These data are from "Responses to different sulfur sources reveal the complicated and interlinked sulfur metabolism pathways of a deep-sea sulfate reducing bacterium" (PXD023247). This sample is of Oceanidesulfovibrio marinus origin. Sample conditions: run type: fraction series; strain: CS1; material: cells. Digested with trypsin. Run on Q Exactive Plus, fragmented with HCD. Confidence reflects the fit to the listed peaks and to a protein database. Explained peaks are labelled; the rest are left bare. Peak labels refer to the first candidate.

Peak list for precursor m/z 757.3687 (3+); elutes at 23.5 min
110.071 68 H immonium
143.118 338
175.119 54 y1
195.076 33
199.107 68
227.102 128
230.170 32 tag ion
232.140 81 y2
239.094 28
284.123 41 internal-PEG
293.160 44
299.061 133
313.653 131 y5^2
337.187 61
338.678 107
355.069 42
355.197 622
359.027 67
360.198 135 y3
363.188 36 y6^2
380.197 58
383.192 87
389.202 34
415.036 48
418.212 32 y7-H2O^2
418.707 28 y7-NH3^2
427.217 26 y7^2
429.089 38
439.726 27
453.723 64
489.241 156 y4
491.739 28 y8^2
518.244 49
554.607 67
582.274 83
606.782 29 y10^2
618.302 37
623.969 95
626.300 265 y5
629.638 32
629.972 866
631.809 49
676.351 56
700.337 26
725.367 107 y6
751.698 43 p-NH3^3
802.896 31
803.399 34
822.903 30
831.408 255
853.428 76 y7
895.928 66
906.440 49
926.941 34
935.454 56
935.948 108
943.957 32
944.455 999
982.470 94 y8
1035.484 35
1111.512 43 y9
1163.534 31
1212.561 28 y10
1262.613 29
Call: [TMT6plex]-Q[Ammonia-loss]TGIPEGYTEEQVHEQGR
Reliability: 65%
Alternatives: something unlisted (35%)